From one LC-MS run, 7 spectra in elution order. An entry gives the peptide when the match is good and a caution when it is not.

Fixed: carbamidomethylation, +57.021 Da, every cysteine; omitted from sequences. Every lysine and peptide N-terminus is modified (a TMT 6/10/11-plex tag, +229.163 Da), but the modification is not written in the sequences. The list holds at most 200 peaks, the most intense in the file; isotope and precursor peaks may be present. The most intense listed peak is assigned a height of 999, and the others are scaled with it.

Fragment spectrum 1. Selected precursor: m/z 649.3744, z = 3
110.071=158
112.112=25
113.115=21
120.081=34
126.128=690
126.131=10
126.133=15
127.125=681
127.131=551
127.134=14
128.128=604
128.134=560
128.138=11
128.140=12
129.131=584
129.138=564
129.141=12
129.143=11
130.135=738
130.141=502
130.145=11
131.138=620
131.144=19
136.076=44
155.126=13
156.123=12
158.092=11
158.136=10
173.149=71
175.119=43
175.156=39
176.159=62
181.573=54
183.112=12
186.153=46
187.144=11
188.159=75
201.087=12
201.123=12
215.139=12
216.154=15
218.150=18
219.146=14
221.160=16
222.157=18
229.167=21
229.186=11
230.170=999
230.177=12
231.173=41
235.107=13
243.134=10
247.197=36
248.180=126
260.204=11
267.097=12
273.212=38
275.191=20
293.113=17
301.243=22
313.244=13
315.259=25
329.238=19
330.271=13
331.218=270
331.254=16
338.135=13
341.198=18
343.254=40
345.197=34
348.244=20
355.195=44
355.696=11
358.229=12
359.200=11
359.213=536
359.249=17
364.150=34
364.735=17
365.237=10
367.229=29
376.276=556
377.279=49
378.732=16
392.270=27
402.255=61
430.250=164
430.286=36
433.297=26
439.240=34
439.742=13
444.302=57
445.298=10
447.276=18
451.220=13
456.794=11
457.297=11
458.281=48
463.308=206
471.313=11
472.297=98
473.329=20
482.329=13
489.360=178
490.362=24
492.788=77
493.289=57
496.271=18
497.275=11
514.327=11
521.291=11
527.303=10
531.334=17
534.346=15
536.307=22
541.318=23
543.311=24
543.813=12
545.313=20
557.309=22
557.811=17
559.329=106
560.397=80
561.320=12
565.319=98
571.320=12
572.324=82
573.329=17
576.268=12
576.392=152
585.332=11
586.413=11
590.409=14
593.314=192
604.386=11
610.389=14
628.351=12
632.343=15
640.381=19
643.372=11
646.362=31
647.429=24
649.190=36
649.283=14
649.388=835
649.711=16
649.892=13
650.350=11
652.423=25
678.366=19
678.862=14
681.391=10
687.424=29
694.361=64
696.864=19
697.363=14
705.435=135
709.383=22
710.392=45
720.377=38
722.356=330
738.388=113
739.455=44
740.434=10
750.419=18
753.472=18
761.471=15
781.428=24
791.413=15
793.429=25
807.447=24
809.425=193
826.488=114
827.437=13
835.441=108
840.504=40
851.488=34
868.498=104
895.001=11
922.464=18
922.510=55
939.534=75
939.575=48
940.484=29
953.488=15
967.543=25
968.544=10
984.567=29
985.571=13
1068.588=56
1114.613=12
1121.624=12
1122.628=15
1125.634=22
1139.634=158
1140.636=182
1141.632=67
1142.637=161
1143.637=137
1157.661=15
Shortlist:
#1 LRQELDEANGTIK picked at isotope +1 - fair
Precursor neutral mass: 1945.101 Da (M+1 peak)
Fragment assignments: tag ion (230.170), reporter (130.135), reporter (126.128), reporter (127.125), reporter (131.138), reporter (128.128), reporter (129.131), reporter (129.138), reporter (128.134), y1 (376.276), reporter (127.131), reporter (130.141), y2 (489.360), b6^2 (492.788), b6^2 iso1 (493.289), y1 iso1 (377.279), tag ion iso1 (231.173), b1 (343.254), b11-17^2 (720.377), b6 (984.567), y12-17^2 (793.429), a1 (315.259), b6-17 (967.543), y2 iso1 (490.362), y4 (647.429), b7^2 (557.309), b10^2 (678.366), reporter (131.144), y1-17 (359.249), b7^2 iso1 (557.811), b4^2 (378.732), y5 (761.471), reporter (126.133), b10^2 iso1 (678.862), reporter (127.134), y3 (590.409), b3-17 (610.389), b6 iso1 (985.571), b2-17 (482.329), reporter (128.140), reporter (129.141), reporter (129.143), reporter (130.145), reporter (128.138), parent-17^3 (643.372), reporter (126.131), b6-17 iso1 (968.544)

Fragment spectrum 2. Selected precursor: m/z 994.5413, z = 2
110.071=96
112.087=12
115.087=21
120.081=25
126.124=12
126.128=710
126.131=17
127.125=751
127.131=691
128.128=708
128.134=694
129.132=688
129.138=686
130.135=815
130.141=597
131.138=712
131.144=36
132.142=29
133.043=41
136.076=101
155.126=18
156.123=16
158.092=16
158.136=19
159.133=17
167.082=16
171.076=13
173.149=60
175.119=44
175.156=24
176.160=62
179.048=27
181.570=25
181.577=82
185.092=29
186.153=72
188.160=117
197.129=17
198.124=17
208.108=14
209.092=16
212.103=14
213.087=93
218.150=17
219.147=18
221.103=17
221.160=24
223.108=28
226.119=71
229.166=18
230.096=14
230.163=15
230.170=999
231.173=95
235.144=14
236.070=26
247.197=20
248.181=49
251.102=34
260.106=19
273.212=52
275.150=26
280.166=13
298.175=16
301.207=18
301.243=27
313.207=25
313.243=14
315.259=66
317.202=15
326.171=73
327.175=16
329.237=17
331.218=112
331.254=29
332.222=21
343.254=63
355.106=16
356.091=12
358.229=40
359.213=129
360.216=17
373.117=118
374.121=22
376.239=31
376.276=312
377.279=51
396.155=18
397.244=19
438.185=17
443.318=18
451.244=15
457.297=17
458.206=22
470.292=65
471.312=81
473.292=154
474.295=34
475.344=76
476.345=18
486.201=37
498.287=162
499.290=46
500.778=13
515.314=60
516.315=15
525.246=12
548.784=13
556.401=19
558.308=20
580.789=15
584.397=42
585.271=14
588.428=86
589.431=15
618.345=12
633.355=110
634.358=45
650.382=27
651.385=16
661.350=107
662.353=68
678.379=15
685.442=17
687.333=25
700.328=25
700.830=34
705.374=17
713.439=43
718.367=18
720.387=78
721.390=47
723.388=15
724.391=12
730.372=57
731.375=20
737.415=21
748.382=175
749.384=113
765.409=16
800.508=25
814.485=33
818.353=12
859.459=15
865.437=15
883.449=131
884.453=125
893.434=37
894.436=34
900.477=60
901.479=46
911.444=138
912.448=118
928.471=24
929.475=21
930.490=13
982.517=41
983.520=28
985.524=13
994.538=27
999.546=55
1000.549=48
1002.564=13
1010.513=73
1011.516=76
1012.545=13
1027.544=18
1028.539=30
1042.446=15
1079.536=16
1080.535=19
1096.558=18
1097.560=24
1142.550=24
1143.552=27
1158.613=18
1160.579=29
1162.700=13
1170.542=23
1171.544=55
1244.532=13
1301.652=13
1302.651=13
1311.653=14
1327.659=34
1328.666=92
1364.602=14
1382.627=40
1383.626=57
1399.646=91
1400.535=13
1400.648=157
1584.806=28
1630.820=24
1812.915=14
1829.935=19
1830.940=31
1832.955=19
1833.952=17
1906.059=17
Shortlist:
#1 ERYSYVCPDLVK picked at isotope +1 - firm
Calculated mass: 1986.0650 Da
Cleavages seen: 10 of 11
Precursor neutral mass: 1987.068 Da (M+1 peak)
Fragment assignments: tag ion (230.170), reporter (130.135), reporter (127.125), reporter (131.138), reporter (126.128), reporter (128.128), reporter (128.134), reporter (127.131), reporter (129.132), reporter (129.138), reporter (130.141), y1 (376.276), b4-17 (748.382), b2-17 (498.287), b9 iso1 (1400.648), b5-17 (911.444), b1 (359.213), int CPD (373.117), b5-17 iso1 (912.448), b4-17 iso1 (749.384), a1 (331.218), b3-17 (661.350), imm Y (136.076), tag ion iso1 (231.173), b9 (1399.646), y3 (588.428), b6-17 iso1 (1011.516), y2 (475.344), b6-17 (1010.513), int PDL (326.171), b3-17 iso1 (662.353), a5 (900.477), b2 (515.314), b9-17 iso1 (1383.626), b7-17 iso1 (1171.544), a6 (999.546), y1 iso1 (377.279), a6 iso1 (1000.549), b2-17 iso1 (499.290), a5 iso1 (901.479), imm C(cam) (133.043), b9-17 (1382.627), int CPDL (486.201), reporter (131.144), b9^2 iso1 (700.830), b6 iso1 (1028.539), reporter iso1 (132.142), a3 (650.382), b9^2 (700.328), y5 (800.508), b5 (928.471), b7-17 (1170.542), int CPD iso1 (374.121), b5 iso1 (929.475), a4 (737.415), a1 iso1 (332.222), b6 (1027.544), y2 iso1 (476.345), reporter (126.131), y4-18 (685.442), b1 iso1 (360.216), int PDL iso1 (327.175), b4 (765.409), a3 iso1 (651.385), b2 iso1 (516.315), y3 iso1 (589.431), b3 (678.379), parent-17^2 (985.524), imm R-17 (112.087), reporter (126.124)

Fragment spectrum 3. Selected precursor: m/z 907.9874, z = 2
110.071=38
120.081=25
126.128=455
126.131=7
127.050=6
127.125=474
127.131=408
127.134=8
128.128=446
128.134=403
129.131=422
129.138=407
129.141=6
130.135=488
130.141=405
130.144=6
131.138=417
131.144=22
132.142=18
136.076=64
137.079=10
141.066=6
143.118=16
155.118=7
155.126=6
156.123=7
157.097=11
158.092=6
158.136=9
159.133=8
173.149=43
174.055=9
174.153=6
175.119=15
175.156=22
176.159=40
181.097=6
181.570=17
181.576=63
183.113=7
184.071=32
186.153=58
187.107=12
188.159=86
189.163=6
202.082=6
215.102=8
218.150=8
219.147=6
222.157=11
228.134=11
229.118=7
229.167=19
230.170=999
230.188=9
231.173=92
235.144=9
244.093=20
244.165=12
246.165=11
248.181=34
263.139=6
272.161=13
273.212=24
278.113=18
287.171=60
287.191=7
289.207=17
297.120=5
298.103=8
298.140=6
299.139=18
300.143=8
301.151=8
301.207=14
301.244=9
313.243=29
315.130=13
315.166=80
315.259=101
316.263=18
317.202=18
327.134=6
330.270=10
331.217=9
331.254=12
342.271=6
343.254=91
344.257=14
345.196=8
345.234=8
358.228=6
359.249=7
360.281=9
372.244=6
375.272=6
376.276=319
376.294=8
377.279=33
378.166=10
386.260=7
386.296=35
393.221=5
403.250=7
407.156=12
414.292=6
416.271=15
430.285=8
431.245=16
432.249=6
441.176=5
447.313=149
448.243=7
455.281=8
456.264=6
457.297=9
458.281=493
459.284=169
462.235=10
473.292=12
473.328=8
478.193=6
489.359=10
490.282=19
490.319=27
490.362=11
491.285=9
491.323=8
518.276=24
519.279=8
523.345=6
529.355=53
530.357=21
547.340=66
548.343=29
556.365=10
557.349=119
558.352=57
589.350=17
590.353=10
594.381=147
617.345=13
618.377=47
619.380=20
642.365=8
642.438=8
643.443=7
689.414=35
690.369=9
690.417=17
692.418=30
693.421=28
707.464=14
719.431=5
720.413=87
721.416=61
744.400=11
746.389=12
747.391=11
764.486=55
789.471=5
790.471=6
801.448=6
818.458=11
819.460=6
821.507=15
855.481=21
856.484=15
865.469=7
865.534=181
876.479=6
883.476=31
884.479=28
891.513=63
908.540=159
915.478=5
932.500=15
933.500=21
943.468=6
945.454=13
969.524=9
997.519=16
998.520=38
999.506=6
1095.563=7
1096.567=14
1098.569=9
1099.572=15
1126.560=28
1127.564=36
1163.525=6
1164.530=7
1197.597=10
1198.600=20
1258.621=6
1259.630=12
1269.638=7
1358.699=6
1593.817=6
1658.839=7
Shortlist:
#1 IN[Deamidated]VYYNEAAGNK - firm
Calculated mass: 1813.9616 Da
Cleavages seen: 11 of 11
Precursor neutral mass: 1813.960 Da
Fragment assignments: tag ion (230.170), b2 (458.281), reporter (130.135), reporter (127.125), reporter (126.128), reporter (128.128), reporter (129.131), reporter (131.138), reporter (127.131), reporter (129.138), reporter (130.141), reporter (128.134), y1 (376.276), b2 iso1 (459.284), b3 (557.349), a1 (315.259), tag ion iso1 (231.173), b1 (343.254), b4 (720.413), y3 (547.340), imm Y (136.076), b4 iso1 (721.416), b3 iso1 (558.352), a3 (529.355), y4 (618.377), b7 iso1 (1127.564), y5 (689.414), y1 iso1 (377.279), b5 (883.476), a4 (692.418), y3 iso1 (548.343), b7 (1126.560), b5 iso1 (884.479), y2 (490.319), reporter (131.144), a3 iso1 (530.357), a5 (855.481), y4 iso1 (619.380), reporter iso1 (132.142), a1 iso1 (316.263), y5 iso1 (690.417), b6 (997.519), y7 (932.500), a5 iso1 (856.484), b1 iso1 (344.257), int NEA (315.130), y2-17 (473.292), int YNE (407.156), y6 (818.458), int N[Deamidated]VY (378.166), b8 (1197.597), imm Y iso1 (137.079), a6 (969.524), a7 (1098.569), y2 iso1 (491.323), reporter (127.134), a2 (430.285), y8 (1095.563), y1-17 (359.249), b5-18 (865.469), reporter (126.131), reporter (129.141), y6 iso1 (819.460), int YNEA (478.193), y9 (1258.621), reporter (130.144), int YYN (441.176), y7-17 (915.478), int NEA-18 (297.120)

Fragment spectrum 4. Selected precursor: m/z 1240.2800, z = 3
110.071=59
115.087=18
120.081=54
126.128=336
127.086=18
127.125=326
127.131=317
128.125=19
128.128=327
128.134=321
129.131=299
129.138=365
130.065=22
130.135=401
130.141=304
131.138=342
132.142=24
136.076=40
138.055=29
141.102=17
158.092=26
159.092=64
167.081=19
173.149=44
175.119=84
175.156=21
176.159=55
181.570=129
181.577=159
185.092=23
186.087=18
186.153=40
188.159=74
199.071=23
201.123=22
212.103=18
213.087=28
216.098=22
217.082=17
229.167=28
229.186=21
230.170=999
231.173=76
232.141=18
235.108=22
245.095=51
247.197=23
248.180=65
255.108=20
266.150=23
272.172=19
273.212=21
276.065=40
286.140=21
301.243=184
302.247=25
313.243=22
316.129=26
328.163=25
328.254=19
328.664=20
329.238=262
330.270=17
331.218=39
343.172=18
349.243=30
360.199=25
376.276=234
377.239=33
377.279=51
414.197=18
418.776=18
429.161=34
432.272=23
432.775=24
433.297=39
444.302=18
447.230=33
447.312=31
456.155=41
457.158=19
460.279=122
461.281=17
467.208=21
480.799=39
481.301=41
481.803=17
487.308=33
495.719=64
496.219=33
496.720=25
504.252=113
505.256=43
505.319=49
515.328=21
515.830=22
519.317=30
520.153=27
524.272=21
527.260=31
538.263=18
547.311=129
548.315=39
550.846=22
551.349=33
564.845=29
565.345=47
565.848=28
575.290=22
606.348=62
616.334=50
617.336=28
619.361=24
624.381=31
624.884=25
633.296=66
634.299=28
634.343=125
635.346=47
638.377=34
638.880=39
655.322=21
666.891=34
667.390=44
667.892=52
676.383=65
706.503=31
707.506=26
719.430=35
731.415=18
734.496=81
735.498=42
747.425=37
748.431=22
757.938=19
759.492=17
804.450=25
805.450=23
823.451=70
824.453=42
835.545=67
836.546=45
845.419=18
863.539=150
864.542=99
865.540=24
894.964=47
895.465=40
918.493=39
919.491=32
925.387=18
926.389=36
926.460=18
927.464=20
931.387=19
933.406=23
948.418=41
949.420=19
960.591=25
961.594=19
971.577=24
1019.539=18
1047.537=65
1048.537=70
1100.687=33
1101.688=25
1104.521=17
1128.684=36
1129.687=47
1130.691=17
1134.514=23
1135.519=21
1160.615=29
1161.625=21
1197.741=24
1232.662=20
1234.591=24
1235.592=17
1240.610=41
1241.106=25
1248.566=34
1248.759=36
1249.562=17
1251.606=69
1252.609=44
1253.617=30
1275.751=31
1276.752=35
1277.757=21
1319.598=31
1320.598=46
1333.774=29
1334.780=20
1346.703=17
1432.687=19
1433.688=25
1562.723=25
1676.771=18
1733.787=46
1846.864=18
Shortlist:
#1 FKEPPAFGPM[Oxidation]CDLLWSDPSEDFGNEK picked at isotope +2 - fair
#2 FKEPPAFGPMCDLLW[Oxidation]SDPSEDFGNEK picked at isotope +2 - speculative
Localization is not certain.
Precursor neutral mass: 3717.818 Da (M+2 peak)
Fragment assignments (top candidate): tag ion (230.170), reporter (130.135), reporter (129.138), reporter (131.138), reporter (126.128), reporter (128.128), reporter (127.125), reporter (128.134), reporter (127.131), reporter (130.141), reporter (129.131), y1 (376.276), b3 (863.539), b3 iso1 (864.542), b2 (734.496), tag ion iso1 (231.173), y5 (823.451), y9 (1251.606), a3 (835.545), y4 (676.383), imm W (159.092), imm F (120.081), b8^2 iso2 (667.892), y1 iso1 (377.279), y2 (505.319), b6^2 iso1 (565.345), b6 iso1 (1129.687), a3 iso1 (836.546), b8^2 iso1 (667.390), y9 iso1 (1252.609), b2 iso1 (735.498), y5 iso1 (824.453), b4^2 iso1 (481.301), b4^2 (480.799), b7^2 iso1 (638.880), b6 (1128.684), b7 iso1 (1276.752), b7^2 (638.377), b8^2 (666.891), int DPSE (429.161), y2-18 (487.308), a6 (1100.687), b1 (377.239), b7 (1275.751), a2 (706.503), a1 (349.243), y9 iso2 (1253.617), b6^2 (564.845), b6^2 iso2 (565.848), int PM[Oxidation]CD (520.153), a2 iso1 (707.506), b4 (960.591), a6 iso1 (1101.688), y3 (619.361), reporter iso1 (132.142), b3 iso2 (865.540), b3^2 iso1 (432.775), b3^2 (432.272), int PPA (266.150), b7 iso2 (1277.757), reporter (128.125), b4 iso1 (961.594), b12^2 (926.460), b4^2 iso2 (481.803), b6 iso2 (1130.691)

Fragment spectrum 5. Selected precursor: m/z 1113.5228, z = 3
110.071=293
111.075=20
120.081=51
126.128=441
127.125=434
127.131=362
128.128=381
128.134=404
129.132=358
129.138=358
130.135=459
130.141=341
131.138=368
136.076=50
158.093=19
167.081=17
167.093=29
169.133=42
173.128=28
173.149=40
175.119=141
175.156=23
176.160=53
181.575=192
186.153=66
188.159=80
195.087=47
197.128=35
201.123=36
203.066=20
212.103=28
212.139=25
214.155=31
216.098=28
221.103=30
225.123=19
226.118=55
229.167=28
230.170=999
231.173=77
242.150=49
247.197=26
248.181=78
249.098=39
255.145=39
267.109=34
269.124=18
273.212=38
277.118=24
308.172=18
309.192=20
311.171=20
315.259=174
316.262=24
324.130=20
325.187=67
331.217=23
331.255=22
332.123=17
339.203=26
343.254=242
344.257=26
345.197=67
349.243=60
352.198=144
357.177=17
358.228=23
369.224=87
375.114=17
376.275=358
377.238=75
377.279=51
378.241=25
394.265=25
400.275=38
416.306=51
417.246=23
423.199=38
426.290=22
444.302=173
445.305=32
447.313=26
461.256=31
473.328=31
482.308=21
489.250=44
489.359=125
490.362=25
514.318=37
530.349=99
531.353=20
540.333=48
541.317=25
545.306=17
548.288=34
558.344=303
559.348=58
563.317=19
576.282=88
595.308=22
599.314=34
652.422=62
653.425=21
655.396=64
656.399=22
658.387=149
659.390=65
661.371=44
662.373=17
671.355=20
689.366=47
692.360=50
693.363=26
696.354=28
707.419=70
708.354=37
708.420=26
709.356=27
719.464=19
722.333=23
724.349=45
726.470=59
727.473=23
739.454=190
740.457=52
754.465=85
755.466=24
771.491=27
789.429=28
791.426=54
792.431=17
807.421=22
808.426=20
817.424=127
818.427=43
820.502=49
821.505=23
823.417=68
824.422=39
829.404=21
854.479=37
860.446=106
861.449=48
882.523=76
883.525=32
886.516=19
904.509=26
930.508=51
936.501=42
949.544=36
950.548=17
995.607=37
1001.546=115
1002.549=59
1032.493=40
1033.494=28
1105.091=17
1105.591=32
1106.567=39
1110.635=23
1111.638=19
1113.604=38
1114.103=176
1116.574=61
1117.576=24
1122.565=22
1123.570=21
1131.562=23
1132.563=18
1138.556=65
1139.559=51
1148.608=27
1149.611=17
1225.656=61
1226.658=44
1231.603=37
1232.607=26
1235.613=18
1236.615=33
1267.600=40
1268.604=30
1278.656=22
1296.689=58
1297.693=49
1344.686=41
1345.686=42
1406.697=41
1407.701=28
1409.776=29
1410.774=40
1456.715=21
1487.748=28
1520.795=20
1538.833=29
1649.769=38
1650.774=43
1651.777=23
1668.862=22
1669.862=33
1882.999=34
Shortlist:
#1 FW[Dioxidation]EVISDEHGIDPSGNYVGDSDLQLER - speculative
Precursor neutral mass: 3337.547 Da
Fragment assignments: tag ion (230.170), reporter (130.135), reporter (126.128), reporter (127.125), reporter (128.134), reporter (128.128), reporter (131.138), reporter (127.131), reporter (129.138), reporter (129.132), reporter (130.141), imm H (110.071), y5 (658.387), y1 (175.119), y7 (860.446), tag ion iso1 (231.173), b1 (377.238), b4 (823.417), y5 iso1 (659.390), b7 (1138.556), a1 (349.243), imm F (120.081), b7 iso1 (1139.559), imm Y (136.076), y7 iso1 (861.449), b3 (724.349), y15 iso1 (1650.774), b5 (936.501), b8 (1267.600), y9 (1032.493), b4 iso1 (824.422), y15 (1649.769), b8 iso1 (1268.604), y9 iso1 (1033.494), a3 (696.354), b1 iso1 (378.241), y3 (417.246), y10 (1131.562), b10-18^2 (722.333), y15 iso2 (1651.777), b2 (595.308), imm H iso1 (111.075), y1-17 (158.093), y10 iso1 (1132.563), y4 (545.306)

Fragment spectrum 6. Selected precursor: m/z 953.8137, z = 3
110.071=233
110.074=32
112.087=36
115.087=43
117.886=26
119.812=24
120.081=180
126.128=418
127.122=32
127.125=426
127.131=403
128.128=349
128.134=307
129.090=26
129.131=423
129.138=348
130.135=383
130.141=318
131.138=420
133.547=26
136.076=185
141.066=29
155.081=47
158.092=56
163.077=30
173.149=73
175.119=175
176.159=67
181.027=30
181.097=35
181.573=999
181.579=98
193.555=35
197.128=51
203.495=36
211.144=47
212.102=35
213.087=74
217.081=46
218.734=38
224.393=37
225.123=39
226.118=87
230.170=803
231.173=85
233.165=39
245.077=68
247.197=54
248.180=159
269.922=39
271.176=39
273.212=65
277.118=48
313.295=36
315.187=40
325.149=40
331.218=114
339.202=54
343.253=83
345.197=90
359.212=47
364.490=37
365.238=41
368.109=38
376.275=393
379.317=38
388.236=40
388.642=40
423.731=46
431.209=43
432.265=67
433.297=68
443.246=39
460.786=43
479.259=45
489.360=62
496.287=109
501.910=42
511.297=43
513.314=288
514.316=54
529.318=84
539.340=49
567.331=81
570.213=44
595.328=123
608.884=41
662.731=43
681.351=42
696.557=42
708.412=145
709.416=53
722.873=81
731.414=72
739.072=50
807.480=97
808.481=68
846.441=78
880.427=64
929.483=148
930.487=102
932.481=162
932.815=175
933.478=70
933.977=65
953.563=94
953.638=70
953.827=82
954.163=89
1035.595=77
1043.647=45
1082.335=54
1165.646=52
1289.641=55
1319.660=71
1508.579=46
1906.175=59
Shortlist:
#1 TTYLVLDEADRMLDM[Oxidation]GFEPQIR picked at isotope +1 - tentative
#2 TTYLVLDEADRM[Oxidation]LDMGFEPQIR picked at isotope +1 - speculative
Localization is not certain.
Precursor neutral mass: 2858.419 Da (M+1 peak)
Fragment assignments (top candidate): tag ion (230.170), reporter (127.125), reporter (129.131), reporter (131.138), reporter (126.128), reporter (127.131), reporter (130.135), reporter (128.128), reporter (129.138), reporter (130.141), reporter (128.134), y4 (513.314), imm Y (136.076), imm F (120.081), y1 (175.119), y8-64 (929.483), b4 (708.412), b3 (595.328), b1 (331.218), y4-17 (496.287), y8-64 iso1 (930.487), b5 (807.480), tag ion iso1 (231.173), a3 (567.331), y7 (846.441), b7 (1035.595), b5 iso1 (808.481), b2 (432.265), y1-17 (158.092), int PQI (339.202), y4 iso1 (514.316), b4 iso1 (709.416), y7^2 (423.731), y2-17 (271.176), imm R-17 (112.087), reporter (127.122)

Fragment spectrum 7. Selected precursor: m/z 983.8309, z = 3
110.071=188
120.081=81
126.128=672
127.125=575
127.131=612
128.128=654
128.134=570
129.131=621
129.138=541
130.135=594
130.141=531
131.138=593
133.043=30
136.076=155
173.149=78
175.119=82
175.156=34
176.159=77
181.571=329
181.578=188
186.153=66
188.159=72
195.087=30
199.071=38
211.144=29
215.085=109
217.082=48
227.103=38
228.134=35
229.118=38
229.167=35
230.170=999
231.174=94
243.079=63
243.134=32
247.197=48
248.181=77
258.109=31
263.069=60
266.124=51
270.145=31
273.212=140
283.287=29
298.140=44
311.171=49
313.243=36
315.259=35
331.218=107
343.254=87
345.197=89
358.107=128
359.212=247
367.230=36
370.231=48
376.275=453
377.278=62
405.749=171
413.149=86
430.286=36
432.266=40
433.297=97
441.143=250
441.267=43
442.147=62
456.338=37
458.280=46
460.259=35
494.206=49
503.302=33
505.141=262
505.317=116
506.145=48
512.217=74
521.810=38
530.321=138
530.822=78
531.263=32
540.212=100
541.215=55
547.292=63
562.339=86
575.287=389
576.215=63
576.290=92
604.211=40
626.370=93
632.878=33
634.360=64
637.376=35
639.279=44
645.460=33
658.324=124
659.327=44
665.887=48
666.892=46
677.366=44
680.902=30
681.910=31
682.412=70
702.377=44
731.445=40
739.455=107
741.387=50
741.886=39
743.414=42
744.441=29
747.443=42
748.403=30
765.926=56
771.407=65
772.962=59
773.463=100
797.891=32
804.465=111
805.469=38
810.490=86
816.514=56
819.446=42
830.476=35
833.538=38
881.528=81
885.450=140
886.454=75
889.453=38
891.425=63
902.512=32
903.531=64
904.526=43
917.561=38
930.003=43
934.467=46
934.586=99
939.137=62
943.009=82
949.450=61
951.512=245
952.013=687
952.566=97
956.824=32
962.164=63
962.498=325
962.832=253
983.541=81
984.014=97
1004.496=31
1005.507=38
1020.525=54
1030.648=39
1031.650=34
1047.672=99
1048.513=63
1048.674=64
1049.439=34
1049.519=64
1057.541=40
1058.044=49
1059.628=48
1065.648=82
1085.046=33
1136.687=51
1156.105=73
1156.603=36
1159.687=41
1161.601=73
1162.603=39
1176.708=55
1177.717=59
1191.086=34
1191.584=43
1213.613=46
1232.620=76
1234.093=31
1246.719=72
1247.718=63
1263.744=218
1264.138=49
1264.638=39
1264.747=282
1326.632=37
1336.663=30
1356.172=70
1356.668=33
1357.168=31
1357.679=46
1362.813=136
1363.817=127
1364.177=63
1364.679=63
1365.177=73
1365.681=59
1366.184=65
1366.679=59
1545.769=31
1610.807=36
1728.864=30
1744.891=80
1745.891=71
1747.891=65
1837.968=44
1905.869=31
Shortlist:
#1 ETDM[Oxidation]LNYLIECFDRVGIEEK picked at isotope +1 - firm
Calculated mass: 2947.4713 Da
Cleavages seen: 14 of 19
Precursor neutral mass: 2948.471 Da (M+1 peak)
Fragment assignments: tag ion (230.170), reporter (126.128), reporter (128.128), reporter (129.131), reporter (127.131), reporter (130.135), reporter (131.138), reporter (127.125), reporter (128.134), reporter (129.138), reporter (130.141), y1 (376.275), b3 (575.287), parent-64^3 iso1 (962.498), parent-64^3 iso2 (962.832), b1 (359.212), imm Y (136.076), b6-64 (885.450), y7^2 (530.321), b4-64 (658.324), y2 (505.317), y5 (804.465), a1 (331.218), tag ion iso1 (231.174), b3 iso1 (576.290), imm F (120.081), y7^2 iso1 (530.822), b6-64 iso1 (886.454), b8-64 (1161.601), b5-64 (771.407), y3 (634.360), y6 (903.531), b7-64 iso1 (1049.519), a3 (547.292), parent-64^3 (962.164), b7-64 (1048.513), y1 iso1 (377.278), b6 (949.450), y10^2 (741.387), y15^2 iso1 (1058.044), y7 (1059.628), b4-64 iso1 (659.327), y4 (747.443), y15^2 (1057.541), a2 (432.266), b8-64 iso1 (1162.603), y10^2 iso1 (741.886), y7-17^2 (521.810), y5 iso1 (805.469), y11 (1610.807), b2 (460.259), imm C(cam) (133.043)

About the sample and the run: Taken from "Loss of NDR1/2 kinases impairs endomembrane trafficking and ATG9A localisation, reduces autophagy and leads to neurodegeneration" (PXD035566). In terms of species, the sample is from Mus musculus. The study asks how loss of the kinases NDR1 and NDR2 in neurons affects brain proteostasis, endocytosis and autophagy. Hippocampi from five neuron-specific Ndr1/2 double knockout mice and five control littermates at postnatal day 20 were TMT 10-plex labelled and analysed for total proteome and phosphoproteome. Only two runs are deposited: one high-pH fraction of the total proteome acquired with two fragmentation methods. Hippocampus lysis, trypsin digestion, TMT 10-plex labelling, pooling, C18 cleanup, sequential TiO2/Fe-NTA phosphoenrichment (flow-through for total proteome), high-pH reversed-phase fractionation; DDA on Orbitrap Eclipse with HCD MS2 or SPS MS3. Recorded for this sample: strain: C57BL/6J background; material: hippocampus; time: postnatal day 20; extract: total proteome (phospho-enrichment flow-through), high-pH reversed-phase fraction; tmt mix: 5 control and 5 Ndr1/2 double knockout hippocampi; fraction: high-pH fraction 4. Digested with trypsin. Fragment spectra were generated by HCD and measured on Orbitrap Eclipse.